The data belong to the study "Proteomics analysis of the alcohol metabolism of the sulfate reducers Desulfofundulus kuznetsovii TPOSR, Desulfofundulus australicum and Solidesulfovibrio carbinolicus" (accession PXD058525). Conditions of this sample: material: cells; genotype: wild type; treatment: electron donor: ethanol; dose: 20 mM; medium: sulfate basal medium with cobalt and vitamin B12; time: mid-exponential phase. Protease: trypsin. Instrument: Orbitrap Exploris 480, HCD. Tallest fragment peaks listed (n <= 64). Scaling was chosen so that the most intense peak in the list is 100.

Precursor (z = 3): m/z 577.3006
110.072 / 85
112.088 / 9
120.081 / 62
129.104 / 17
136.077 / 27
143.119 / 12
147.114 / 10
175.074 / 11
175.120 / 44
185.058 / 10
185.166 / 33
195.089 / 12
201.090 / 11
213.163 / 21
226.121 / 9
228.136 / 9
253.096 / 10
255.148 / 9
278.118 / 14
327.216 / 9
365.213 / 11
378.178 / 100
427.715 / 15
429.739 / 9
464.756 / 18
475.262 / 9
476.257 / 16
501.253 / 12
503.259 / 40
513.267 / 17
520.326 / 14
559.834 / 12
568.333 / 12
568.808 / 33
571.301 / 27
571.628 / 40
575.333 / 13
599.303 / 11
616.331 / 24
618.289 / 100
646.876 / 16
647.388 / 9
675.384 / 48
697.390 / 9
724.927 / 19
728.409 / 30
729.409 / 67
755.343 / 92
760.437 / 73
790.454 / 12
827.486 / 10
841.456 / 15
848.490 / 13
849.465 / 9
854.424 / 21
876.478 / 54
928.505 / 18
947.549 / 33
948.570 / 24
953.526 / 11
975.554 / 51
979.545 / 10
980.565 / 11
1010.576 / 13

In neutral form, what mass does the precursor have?
The neutral mass is 1728.880 Da, from (m/z − 1.00728) × 3.

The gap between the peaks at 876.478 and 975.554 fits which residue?
The two peaks differ by 99.076; this matches valine (V), residue mass 99.068.

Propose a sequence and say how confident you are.
QYRPAIFVHDEAQR (confident, 99%)

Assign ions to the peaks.
y(5) (618.289), y(6)^2 (378.178), y(6) (755.343), imm. H (110.072), b(6) (729.409), imm. F (120.081), b(7) (876.478), b(8) (975.554), y(1) (175.120), precursor-NH3^3 (571.628), y(4) (503.259), a(8) (947.549), precursor-H2O^3 (571.301), imm. Y (136.077), b(5) (616.331), y(7) (854.424), y(7)^2 (427.715), a(7) (848.490), y(8)^2 (501.253), b(6)^2 (365.213), b(5)-NH3 (599.303), int. EA (201.090), int. HD (253.096), imm. R-NH3 (112.088), b(7)-H2O^2 (429.739)